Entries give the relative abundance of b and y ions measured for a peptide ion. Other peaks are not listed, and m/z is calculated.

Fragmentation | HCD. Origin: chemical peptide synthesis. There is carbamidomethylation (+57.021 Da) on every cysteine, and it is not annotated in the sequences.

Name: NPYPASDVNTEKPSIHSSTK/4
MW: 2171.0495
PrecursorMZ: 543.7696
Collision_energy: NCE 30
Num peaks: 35
147.1128 4 y1
212.1030 8 b2
248.1605 2 y2
280.1454 3 y5 2+
335.1925 1 y3
375.1663 22 b3
405.5507 2 y11 3+
422.2245 6 y4
428.7298 9 y8 2+
443.5650 3 y12 3+
472.2191 2 b4
476.5878 2 y13 3+
492.7773 5 y9 2+
514.9301 1 y14 3+
543.9408 5 y15 3+
557.2986 3 y10 2+
559.2834 3 y5
567.6198 4 y16 3+
599.9708 100 y17 3+
607.8224 8 y11 2+
654.3252 7 y18 3+
664.8439 13 y12 2+
672.3675 1 y6
714.3781 4 y13 2+
745.3151 6 b7
759.3995 2 y7
771.8915 3 y14 2+
807.3939 1 b15 2+
815.4076 14 y15 2+
844.3835 2 b8
850.9261 11 y16 2+
856.4523 16 y8
899.4525 3 y17 2+
958.4265 1 b9
984.5472 1 y9

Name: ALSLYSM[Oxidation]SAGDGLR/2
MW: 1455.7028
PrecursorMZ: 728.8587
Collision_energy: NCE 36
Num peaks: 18
175.1190 22 y1
185.1284 57 b2
272.1605 65 b3
288.2030 2 y2
345.2245 100 y3
385.2445 3 b4
411.6924 1 y8 2+
455.2084 1 y9 2+
460.2514 6 y4
517.2729 27 y5
536.7401 2 y10 2+
588.3100 25 y6
675.3420 61 y7
822.3774 16 y8
909.4095 59 y9
1072.4728 35 y10
1185.5569 5 y11
1272.5889 8 y12

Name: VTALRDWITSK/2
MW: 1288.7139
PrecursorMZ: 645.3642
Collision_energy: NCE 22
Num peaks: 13
147.1128 48 y1
201.1234 10 b2
234.1448 69 y2
335.1925 68 y3
545.3062 19 y9 2+
595.8300 34 y10 2+
634.3559 76 y5
656.3726 100 b6
842.4519 16 b7
955.5359 99 b8
1056.5836 81 b9
1089.6051 14 y9
1143.6157 57 b10

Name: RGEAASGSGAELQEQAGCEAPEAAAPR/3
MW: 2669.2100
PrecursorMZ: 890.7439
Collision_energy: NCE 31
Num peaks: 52
172.1080 2 y3 2+
175.1190 7 y1
214.1299 1 b2
243.1270 1 b5 2+
272.1717 47 y2
343.1725 4 b3
343.2088 37 y3
356.1928 19 y7 2+
358.6697 1 b8 2+
387.1805 4 b9 2+
391.7114 2 y8 2+
414.2459 15 y4
422.6990 12 b10 2+
485.2831 19 y5
487.2203 19 b11 2+
536.2480 2 y10 2+
543.7623 11 b12 2+
572.2787 10 b6
607.7916 6 b13 2+
614.3256 6 y6
629.3002 6 b7
664.3066 3 y13 2+
672.3129 17 b14 2+
711.3784 100 y7
716.3322 11 b8
728.8279 1 y14 2+
736.3422 4 b15 2+
771.8608 16 b16 2+
773.3536 12 b9
782.4155 42 y8
800.3715 2 b17 2+
844.3907 21 b10
911.4581 21 y9
944.9081 1 b19 2+
973.4333 58 b11
980.4267 1 b20 2+
1071.4888 13 y10
1086.5175 29 b12
1093.4744 1 b22 2+
1093.4926 1 y22 2+
1128.5103 56 y11
1199.5474 28 y12
1214.5760 20 b13
1327.6060 10 y13
1343.6187 14 b14
1456.6486 9 y14
1471.6771 7 b15
1542.7142 5 b16
1584.7072 3 y15
1599.7357 3 b17
1888.8090 1 b19
1959.8461 1 b20

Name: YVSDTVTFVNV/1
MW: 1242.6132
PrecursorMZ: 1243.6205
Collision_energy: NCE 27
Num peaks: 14
232.1292 31 y2
263.1390 32 b2
331.1976 24 y3
350.1711 12 b3
465.1980 41 b4
478.2660 8 y4
566.2457 87 b5
579.3137 29 y5
665.3141 72 b6
678.3821 7 y6
766.3618 64 b7
913.4302 100 b8
1012.4986 55 b9
1126.5415 11 b10

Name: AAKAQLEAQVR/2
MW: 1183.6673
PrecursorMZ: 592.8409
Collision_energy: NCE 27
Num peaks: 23
143.0815 4 b2
175.1190 10 y1
271.1765 17 b3
274.1874 4 y2
342.2136 39 b4
402.2459 6 y3
422.2378 1 y7 2+
456.2509 1 b9 2+
470.2722 17 b5
473.2831 21 y4
521.8038 100 y9 2+
557.3224 22 y10 2+
583.3562 14 b6
602.3256 39 y5
712.3988 6 b7
715.4097 44 y6
783.4359 2 b8
843.4683 56 y7
911.4945 3 b9
914.5054 87 y8
1010.5629 3 b10
1042.6003 4 y9
1113.6375 1 y10

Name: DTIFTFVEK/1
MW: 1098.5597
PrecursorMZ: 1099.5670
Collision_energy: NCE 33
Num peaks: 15
147.1128 25 y1
217.0819 43 b2
276.1554 53 y2
330.1660 100 b3
375.2238 68 y3
477.2344 61 b4
522.2922 81 y4
578.2820 59 b5
623.3399 69 y5
725.3505 15 b6
770.4083 46 y6
824.4189 7 b7
883.4924 8 y7
953.4615 3 b8
984.5400 5 y8

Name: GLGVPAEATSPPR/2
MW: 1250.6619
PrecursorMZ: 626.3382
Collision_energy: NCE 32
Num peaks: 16
171.1128 6 b2
175.1190 1 y1
228.1343 25 b3
272.1717 1 y2
327.2027 5 b4
369.2245 5 y3
456.2565 4 y4
463.2405 22 y9 2+
512.7747 1 y10 2+
557.3042 5 y5
628.3413 8 y6
757.3839 8 y7
828.4210 7 y8
925.4738 100 y9
1024.5422 1 y10
1081.5636 3 y11

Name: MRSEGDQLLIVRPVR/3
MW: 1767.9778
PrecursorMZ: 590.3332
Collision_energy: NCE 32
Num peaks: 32
175.1190 47 y1
186.1237 1 y3 2+
264.1743 2 y4 2+
288.1489 11 b2
313.7085 3 y5 2+
338.6396 4 b6 2+
370.2505 5 y6 2+
371.2401 17 y3
375.1809 2 b3
402.6689 12 b7 2+
426.7925 5 y7 2+
459.2109 13 b8 2+
483.3346 4 y8 2+
504.2235 9 b4
515.7529 5 b9 2+
527.3412 2 y4
547.3638 100 y9 2+
561.2449 1 b5
604.8773 3 y10 2+
626.4097 5 y5
633.3881 29 y11 2+
676.2719 49 b6
697.9094 9 y12 2+
699.8798 12 b12 2+
739.4937 4 y6
741.4254 69 y13 2+
797.9403 25 b14 2+
804.3305 29 b7
852.5778 2 y7
917.4146 22 b8
1030.4987 12 b9
1143.5826 2 b10

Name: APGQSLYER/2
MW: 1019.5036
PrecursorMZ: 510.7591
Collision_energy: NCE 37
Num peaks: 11
169.0972 20 b2
175.1190 27 y1
226.1186 11 b3
304.1616 6 y2
467.2249 21 y3
475.2405 40 y8 2+
580.3090 13 y4
667.3409 48 y5
795.3995 20 y6
852.4210 100 y7
949.4738 8 y8

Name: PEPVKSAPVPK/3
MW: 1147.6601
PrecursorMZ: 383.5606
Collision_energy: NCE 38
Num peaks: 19
147.1128 22 y1
220.6470 6 y4 2+
227.1026 43 b2
244.1656 100 y2
256.1656 1 y5 2+
319.6790 1 b6 2+
324.1554 7 b3
343.2340 3 y3
355.1976 5 b7 2+
363.7291 1 y7 2+
403.7240 1 b8 2+
423.2238 3 b4
440.2867 7 y4
511.3239 2 y5
551.3188 1 b5
598.3559 4 y6
709.3879 1 b7
726.4509 4 y7
825.5193 1 y8

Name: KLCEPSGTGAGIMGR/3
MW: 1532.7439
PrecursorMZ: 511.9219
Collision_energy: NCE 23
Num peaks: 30
175.1190 3 y1
232.1404 12 y2
238.6361 4 y4 2+
242.1863 1 b2
267.1469 2 y5 2+
302.6654 3 y6 2+
331.1761 5 y7 2+
358.1758 1 b6 2+
363.1809 56 y3
381.7000 3 y8 2+
402.2169 6 b3
437.2104 8 b8 2+
465.7211 11 b9 2+
476.2650 20 y4
501.2397 15 b10 2+
502.2531 7 y11 2+
529.7504 10 b11 2+
531.2595 14 b4
533.2864 100 y5
586.2924 8 b12 2+
604.3235 21 y6
661.3450 37 y7
715.3444 12 b6
762.3927 4 y8
772.3658 14 b7
819.4141 3 y9
873.4135 14 b8
930.4349 22 b9
1001.4720 4 b10
1058.4935 11 b11

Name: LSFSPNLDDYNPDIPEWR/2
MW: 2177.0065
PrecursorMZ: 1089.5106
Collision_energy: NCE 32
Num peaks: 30
175.1190 7 y1
201.1234 7 b2
348.1918 2 b3
361.1983 25 y2
435.2238 5 b4
490.2408 2 y3
532.2766 1 b5
587.2936 100 y4
646.3195 3 b6
700.3777 38 y5
759.4036 2 b7
815.4046 2 y6
872.4023 5 y14 2+
874.4305 1 b8
912.4574 42 y7
915.9183 1 y15 2+
989.4525 1 y16 2+
989.4575 1 b9
1026.5004 14 y8
1152.5208 1 b10
1189.5636 11 y9
1266.5637 1 b11
1304.5906 8 y10
1419.6176 13 y11
1478.6434 1 b13
1532.7015 4 y12
1591.7275 1 b14
1646.7445 2 y13
1743.7972 9 y14
1830.8293 1 y15